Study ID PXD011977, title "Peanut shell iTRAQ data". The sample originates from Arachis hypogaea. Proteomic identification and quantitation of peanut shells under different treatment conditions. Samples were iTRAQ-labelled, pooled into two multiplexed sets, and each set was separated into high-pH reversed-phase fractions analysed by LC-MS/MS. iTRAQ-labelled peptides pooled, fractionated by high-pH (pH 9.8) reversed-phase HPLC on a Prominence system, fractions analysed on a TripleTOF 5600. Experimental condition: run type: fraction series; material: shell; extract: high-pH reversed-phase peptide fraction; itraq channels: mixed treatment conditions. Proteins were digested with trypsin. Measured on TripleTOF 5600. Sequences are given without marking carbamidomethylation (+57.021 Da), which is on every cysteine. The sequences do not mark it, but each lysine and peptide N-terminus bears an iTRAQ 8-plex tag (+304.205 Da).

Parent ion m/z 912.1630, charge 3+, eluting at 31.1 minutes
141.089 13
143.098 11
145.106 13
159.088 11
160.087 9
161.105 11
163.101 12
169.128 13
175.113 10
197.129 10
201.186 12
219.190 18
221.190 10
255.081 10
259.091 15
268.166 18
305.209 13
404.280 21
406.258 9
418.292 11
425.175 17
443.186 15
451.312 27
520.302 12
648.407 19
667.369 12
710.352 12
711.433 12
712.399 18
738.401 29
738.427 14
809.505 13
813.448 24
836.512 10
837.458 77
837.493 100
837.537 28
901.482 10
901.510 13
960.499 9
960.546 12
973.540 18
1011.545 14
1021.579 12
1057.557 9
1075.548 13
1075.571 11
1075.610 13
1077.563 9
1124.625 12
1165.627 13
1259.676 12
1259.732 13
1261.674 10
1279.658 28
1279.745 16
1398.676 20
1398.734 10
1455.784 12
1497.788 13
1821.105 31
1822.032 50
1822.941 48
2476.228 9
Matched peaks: 451.312 = y(1) +K, 712.399 = y(4) +GM(ox)G, 813.448 = y(5) +T, 960.499 = y(6) +F, 1075.548 = y(7) +D, 1259.676 = y(9) +AI, 1455.784 = y(11) +PV, 406.258 = b(1) +T, 520.302 = b(2) +N, 667.369 = b(3) +F, 738.401 = b(4) +A, 837.493 = b(5) +V, 1021.579 = b(7) +PS, 1165.627 = b(9) +GS, 1279.658 = b(10) +N, 1011.545 = y(7)-CH4SO, 1124.625 = y(8)-CH4SO, 268.166 = int(AVP), 443.186 = int(PSGSN)
Top hit: TNFAVPSGSNPVAIDFTGM(ox)GK
Certainty: near certain
Other possibilities: none close
Monoisotopic mass: 2733.4257 Da
Precursor mass error: +15.1 ppm
Matched intensity: 35%
Backbone bonds with an ion: 14 of 20
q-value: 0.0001
Protein's organism: Arachis hypogaea
Measured neutral mass: 2733.467 Da